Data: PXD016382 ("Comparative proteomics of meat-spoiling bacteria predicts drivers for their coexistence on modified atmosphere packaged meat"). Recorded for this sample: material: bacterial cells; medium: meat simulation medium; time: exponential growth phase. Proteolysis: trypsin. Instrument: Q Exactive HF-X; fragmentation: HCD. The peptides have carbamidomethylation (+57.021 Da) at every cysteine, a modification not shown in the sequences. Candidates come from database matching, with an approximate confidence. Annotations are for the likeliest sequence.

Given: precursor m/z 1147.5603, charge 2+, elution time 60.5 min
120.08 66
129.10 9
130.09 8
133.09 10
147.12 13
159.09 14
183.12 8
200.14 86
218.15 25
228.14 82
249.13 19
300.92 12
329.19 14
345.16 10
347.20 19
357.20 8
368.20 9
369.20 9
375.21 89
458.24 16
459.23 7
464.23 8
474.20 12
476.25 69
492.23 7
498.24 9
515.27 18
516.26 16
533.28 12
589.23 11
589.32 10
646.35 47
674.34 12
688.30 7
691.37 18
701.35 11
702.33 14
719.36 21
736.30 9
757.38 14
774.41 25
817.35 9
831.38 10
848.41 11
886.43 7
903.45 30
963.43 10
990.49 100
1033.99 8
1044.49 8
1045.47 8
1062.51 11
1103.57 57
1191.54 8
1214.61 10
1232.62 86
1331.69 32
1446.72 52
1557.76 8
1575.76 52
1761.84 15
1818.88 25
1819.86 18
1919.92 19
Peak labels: y1 +K at 147.12, y2 +A at 218.15, y3 +E at 347.20, y4 +E at 476.25, y5 +I at 589.32, y6 +G at 646.35, y7 +Q at 774.41, y8 +E at 903.45, y9 +S at 990.49, y10 +L at 1103.57, y11 +E at 1232.62, y12 +V at 1331.69, y13 +D at 1446.72, y14 +E at 1575.76, y15 +W at 1761.84, y17 +TG at 1919.92, y18 2+ +F at 1033.99, b2 +NL at 228.14, b3 +F at 375.21, b5 +TG at 533.28, b6 +W at 719.36, b7 +E at 848.41, b8 +D at 963.43, b9 +V at 1062.51, b16 at 1818.88, y1-H2O at 129.10, y1-NH3 at 130.09, y3-H2O at 329.19, y7-NH3 at 757.38, y8-NH3 at 886.43, y11-H2O at 1214.61, b3-H2O at 357.20, b4-NH3 at 459.23, b5-H2O at 515.27, b6-H2O at 701.35, b6-NH3 at 702.33, b7-NH3 at 831.38, b9-H2O at 1044.49, b9-NH3 at 1045.47, a2 at 200.14, a6 at 691.37, int FT at 249.13, int TGW at 345.16, int TGWE at 474.20, int FTGW at 492.23, Imm-F at 120.08, Imm-W at 159.09
Top hit: NLFTGWEDVELSEQGIEEAK (confidence 0.99)
Chemical formula: C101H152N24O37 | Precursor error: +13.5 ppm | Explained intensity: 88% | Backbone bonds with an ion: 17 of 19 | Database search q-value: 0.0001 | Source protein: 2,3-bisphosphoglycerate-dependent phosphoglycerate mutase (gpmA, A0A1D2LKI9) | Position in protein: 17-36